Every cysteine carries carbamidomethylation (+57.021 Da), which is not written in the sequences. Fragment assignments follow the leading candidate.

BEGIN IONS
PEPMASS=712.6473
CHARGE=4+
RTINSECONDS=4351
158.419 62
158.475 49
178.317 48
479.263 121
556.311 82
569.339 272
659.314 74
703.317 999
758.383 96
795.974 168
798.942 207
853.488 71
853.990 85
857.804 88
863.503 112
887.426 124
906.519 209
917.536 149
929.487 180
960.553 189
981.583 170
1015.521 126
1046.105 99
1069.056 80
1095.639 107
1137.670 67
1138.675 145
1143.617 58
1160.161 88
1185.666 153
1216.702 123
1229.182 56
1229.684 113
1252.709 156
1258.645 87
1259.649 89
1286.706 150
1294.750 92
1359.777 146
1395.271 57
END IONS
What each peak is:
- z5+, 659.314
- z6+ +V, 758.383
- z7+ +E, 887.426
- z8+ +K, 1015.521
- z9+ +K, 1143.617
- z10+ +D, 1258.645
- z13++ +LPK, 798.942
- z16++ +LPI, 960.553
- z20++, 1185.666
- z21++ +S, 1229.182
- z22+++ +N, 857.804
- c4+, 479.263
- c8+, 929.487
- c11+ +LPI, 1252.709
- c14++ +LPK, 795.974
- c15++ +D, 853.488
- c16++ +K, 917.536
- c17++ +K, 981.583
- c18++ +E, 1046.105
- c19++ +V, 1095.639
- c20++ +E, 1160.161
- c21++ +I, 1216.702
- c22++ +R, 1294.750
- c23+++ +E, 906.519
- z10+H+, 1259.649
- c15++ isotope, 853.990
- z21++ isotope, 1229.684
Putative peptide: IFNSEAHLLPILPKDKKEVEIREE - 99%
Chemical formula: C129H211N33O39
Theoretical neutral mass: 2846.5542 Da
Error: +2.1 ppm
Bonds covered: 15 of 23
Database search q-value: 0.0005
Protein: Mannosyl-oligosaccharide 1,2-alpha-mannosidase IA (MAN1A1, P33908)
Protein's organism: Homo sapiens
Residues the ladder does not order: I1-F2, E5-L8, L9-I11, L12-K14

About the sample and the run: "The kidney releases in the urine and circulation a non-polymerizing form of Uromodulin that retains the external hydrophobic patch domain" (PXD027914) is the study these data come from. The sample originates from Homo sapiens. Experimental condition: method: Orbitrap Fusion Lumos, chymotrypsin digest, EThcD. Enzymatic digestion was performed using chymotrypsin. Peptides were fragmented with EThcD.